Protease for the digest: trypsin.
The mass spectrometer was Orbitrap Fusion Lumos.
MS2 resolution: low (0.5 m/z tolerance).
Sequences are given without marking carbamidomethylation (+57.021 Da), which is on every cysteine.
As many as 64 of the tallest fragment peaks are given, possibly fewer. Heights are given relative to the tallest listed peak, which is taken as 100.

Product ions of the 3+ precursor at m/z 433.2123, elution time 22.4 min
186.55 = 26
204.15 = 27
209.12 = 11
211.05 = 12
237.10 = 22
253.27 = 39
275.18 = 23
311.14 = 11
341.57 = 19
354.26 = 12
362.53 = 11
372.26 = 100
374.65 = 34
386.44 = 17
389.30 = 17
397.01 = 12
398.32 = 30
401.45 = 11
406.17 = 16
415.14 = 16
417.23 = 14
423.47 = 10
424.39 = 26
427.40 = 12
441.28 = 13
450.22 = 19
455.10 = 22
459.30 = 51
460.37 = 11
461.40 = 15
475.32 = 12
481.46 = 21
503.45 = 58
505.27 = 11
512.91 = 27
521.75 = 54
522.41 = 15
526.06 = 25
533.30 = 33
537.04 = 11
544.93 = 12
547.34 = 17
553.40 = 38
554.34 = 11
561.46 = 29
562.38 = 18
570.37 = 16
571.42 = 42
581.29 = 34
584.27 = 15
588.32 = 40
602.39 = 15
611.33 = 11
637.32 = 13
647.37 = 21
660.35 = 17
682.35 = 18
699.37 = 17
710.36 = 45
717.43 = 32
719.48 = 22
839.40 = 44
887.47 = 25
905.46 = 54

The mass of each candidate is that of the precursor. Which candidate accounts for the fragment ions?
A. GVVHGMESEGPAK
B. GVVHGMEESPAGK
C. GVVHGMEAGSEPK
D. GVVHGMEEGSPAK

Option B: GVVHGMEESPAGK.

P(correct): 99%
Marked peaks:
y2 +GK	204.15
y3 +A	275.18
y4 +P	372.26
y5 +S	459.30
y6 +E	588.32
y7 +E	717.43
y9 +GM	905.46
y10++ +H	521.75
y11++ +V	571.42
b5	450.22
b6 +M	581.29
b7 +E	710.36
b8 +E	839.40
y4-H2O	354.26
y5-H2O	441.28
b10-H2O++	503.45
p-H2O+++	427.40
y5 13C	460.37